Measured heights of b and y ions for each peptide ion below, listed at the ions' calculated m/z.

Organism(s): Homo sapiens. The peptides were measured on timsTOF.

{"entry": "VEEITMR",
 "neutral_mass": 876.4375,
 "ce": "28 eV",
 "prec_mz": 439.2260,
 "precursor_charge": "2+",
 "mz_values": [229.118,358.161,407.207,520.291,649.334,703.333,778.376],
 "intensity_values": [6421,5283,10000,9092,4260,2386,3977],
 "annotation": ["b2","b3","y3","y4","y5","b6","y6"]}

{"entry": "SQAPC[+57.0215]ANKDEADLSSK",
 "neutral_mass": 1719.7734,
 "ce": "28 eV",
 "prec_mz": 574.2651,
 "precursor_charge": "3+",
 "mz_values": [216.098,234.145,287.135,321.177,432.701,434.261,549.288,553.770,589.288,620.325,669.304,717.830,749.368,753.349,864.395,992.490,1106.532,1177.570,1337.600],
 "intensity_values": [3184,2659,2947,2974,1710,1473,2053,3289,2500,1500,1710,9761,684,10000,1000,1210,1105,1184,869],
 "annotation": ["b2","y2","b3","y3","y8++","y4","y5","y10++","y11++","y6","y12++","y13++","y7","y14++","y8","y9","y10","y11","y12"]}

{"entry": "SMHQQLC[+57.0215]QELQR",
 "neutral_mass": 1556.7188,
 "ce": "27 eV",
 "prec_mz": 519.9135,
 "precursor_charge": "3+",
 "mz_values": [303.178,306.632,356.139,363.174,416.262,417.200,443.189,473.742,484.197,507.218,545.304,612.256,670.330,673.363,725.340,833.393,885.371,946.477,1013.429,1142.472],
 "intensity_values": [1261,5522,1348,4131,4131,5654,5566,5132,4260,4565,8740,3999,4175,10000,3262,3523,3652,1565,1652,2478],
 "annotation": ["y2","b5++","b3","b6++","y3","y6++","b7++","y7++","b4","b8++","y4","b5","y10++","y5","b6","y6","b7","y7","b8","b9"]}

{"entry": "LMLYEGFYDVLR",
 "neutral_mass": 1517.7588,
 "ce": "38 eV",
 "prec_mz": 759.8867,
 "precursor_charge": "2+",
 "mz_values": [245.132,288.203,358.216,387.271,502.298,521.279,650.322,665.362,707.343,812.430,854.412,869.452,998.494,1132.502,1161.557,1231.570,1274.642,1405.682],
 "intensity_values": [3008,1250,7183,2795,3962,2649,1377,5508,1208,5400,657,9048,10000,1843,8604,1208,2881,1547],
 "annotation": ["b2","y2","b3","y3","y4","b4","b5","y5","b6","y6","b7","y7","y8","b9","y9","b10","y10","y11"]}

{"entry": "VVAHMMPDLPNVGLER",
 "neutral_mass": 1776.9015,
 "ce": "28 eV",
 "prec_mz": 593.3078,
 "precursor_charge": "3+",
 "mz_values": [199.144,392.719,407.240,417.246,474.267,538.281,546.272,573.336,652.828,669.321,681.339,687.378,766.374,784.431,881.401,994.485,1012.542,1205.581],
 "intensity_values": [2668,10000,3203,1637,3274,3665,3523,5054,4236,6406,2598,2242,2456,7578,4663,3560,1851,1708],
 "annotation": ["b2","y7++","b4","y3","y4","b5","b10++","y5","b12++","b6","b13++","y6","b7","y7","b8","b9","y9","b11"]}

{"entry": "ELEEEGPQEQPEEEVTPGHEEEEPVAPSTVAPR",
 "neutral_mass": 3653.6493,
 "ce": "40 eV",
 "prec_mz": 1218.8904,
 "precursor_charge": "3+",
 "mz_values": [501.219,630.262,687.283,727.410,798.447,901.439,951.963,1041.437,1169.496],
 "intensity_values": [6572,7144,6665,3999,8188,10000,3142,5142,5332],
 "annotation": ["b4","b5","b6","y7","y8","y17++","y18++","b9","b10"]}

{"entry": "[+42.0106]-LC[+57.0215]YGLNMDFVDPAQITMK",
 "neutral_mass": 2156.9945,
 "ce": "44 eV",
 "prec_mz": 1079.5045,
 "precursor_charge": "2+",
 "mz_values": [278.153,316.133,379.201,479.196,492.285,536.217,620.344,649.301,763.344,788.433,894.385,903.460,1002.529,1009.412,1149.597,1156.480,1255.549,1264.624,1370.576,1395.665,1509.708,1622.792],
 "intensity_values": [9253,1740,6089,2236,4163,3230,5713,4224,4658,7642,7515,10000,2050,3354,6147,3479,2050,5776,2174,2361,4597,2795],
 "annotation": ["y2","b2","y3","b3","y4","b4","y5","b5","b6","y7","b7","y8","y9","b8","y10","b9","b10","y11","b11","y12","y13","y14"]}

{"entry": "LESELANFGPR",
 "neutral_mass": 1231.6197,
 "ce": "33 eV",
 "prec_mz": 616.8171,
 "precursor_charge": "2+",
 "mz_values": [243.134,272.172,329.193,459.209,476.262,590.305,661.342,774.426,903.468,990.500,1119.543],
 "intensity_values": [2952,1292,6421,2620,4797,2030,2656,3506,3542,10000,2251],
 "annotation": ["b2","y2","y3","b4","y4","y5","y6","y7","y8","y9","y10"]}

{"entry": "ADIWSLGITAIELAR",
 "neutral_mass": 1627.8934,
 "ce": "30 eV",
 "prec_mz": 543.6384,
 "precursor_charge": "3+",
 "mz_values": [359.240,486.235,488.283,573.267,601.367,672.404,773.452,856.456],
 "intensity_values": [10000,6514,6978,6279,6045,8955,8486,9419],
 "annotation": ["y3","b4","y4","b5","y5","y6","y7","b8"]}

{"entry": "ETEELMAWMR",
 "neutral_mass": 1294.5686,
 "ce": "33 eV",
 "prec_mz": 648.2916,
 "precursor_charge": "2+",
 "mz_values": [231.098,306.159,360.140,489.183,492.239,563.276,602.267,694.316,733.307,807.400,936.443,990.424,1065.486,1166.533],
 "intensity_values": [2014,1666,4097,3750,6353,10000,3645,9897,2291,3818,4443,1666,2291,2430],
 "annotation": ["b2","y2","b3","b4","y3","y4","b5","y5","b6","y6","y7","b8","y8","y9"]}

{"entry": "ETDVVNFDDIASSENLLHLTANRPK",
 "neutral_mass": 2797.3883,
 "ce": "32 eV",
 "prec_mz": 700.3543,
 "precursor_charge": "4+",
 "mz_values": [346.124,400.243,445.193,525.314,544.261,581.856,585.347,638.878,658.304,686.394,703.399,746.915,790.431,799.478,805.373,825.950,882.492,936.537,940.005,997.519,1035.427,1049.621,1071.053,1128.074,1148.511,1162.705],
 "intensity_values": [2333,6372,3816,4482,2333,4778,2925,2333,1222,3481,2925,10000,4482,4778,2778,8521,815,1593,4260,5444,3481,1519,1888,4592,2407,1000],
 "annotation": ["b3","y7++","b4","y9++","b5","y10++","y5","y11++","b6","y6","y12++","y13++","y14++","y7","b7","y15++","y16++","y8","y17++","y18++","b9","y9","y19++","y20++","b10","y10"]}

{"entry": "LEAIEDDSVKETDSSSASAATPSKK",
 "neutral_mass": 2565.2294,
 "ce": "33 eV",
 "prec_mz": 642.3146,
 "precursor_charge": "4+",
 "mz_values": [243.134,362.240,459.293,556.298,560.340,561.293,631.377,702.414,789.446,847.434,860.484,948.463,1070.498,1445.664],
 "intensity_values": [7222,10000,5625,2708,3333,2291,3193,4653,2361,3611,2430,6113,4932,3750],
 "annotation": ["b2","y3","y4","b5","y5","y12++","y6","y7","y8","y17++","y9","y19++","y21++","b13"]}

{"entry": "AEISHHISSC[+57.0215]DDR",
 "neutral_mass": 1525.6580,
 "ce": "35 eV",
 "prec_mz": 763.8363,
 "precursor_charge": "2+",
 "mz_values": [290.146,401.203,405.173,538.262,565.203,652.236,675.321,739.268,788.405,852.352,875.437,989.411,1126.469,1213.501,1237.527,1352.554],
 "intensity_values": [5991,3076,2856,4670,4834,2693,6870,10000,4670,6045,3022,3076,2417,2307,3682,4341],
 "annotation": ["y2","b4","y3","b5","y4","y5","b6","y6","b7","y7","b8","y8","y9","y10","b11","b12"]}